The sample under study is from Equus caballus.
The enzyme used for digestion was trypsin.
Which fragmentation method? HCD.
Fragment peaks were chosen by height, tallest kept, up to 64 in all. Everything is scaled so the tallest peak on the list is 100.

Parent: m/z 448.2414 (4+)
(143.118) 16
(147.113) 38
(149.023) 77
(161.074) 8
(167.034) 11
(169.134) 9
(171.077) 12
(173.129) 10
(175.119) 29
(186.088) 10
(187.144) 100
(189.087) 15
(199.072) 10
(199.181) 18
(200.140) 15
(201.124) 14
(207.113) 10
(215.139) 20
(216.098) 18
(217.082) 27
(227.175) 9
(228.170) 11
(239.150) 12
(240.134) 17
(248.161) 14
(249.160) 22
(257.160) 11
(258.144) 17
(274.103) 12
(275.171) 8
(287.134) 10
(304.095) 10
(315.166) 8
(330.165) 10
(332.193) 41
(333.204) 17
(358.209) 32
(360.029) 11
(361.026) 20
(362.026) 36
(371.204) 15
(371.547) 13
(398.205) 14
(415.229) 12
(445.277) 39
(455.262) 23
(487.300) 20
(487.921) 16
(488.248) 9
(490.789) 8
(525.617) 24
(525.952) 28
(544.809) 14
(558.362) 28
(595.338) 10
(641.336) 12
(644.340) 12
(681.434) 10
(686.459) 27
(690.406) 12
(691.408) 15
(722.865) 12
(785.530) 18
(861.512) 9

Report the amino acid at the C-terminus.
Lysine (K)

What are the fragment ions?
mz,ion
147.113,y1 +K
275.171,y2 +Q
332.193,y3 +G
445.277,y4 +L
558.362,y5 +I
686.459,y6 +K
785.530,y7 +V
487.300,y9^2 +GM
544.809,y10^2 +D
595.338,y11^2 +T
200.140,b2 +AK
415.229,b4 +TN
257.160,y2-H2O
258.144,y2-NH3
315.166,y3-NH3
644.340,y12-NH3^2
398.205,b4-NH3
274.103,internal TDG
287.134,internal TNA
304.095,internal DGM

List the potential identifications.
AKTNADTDGMVKILGQK [99%]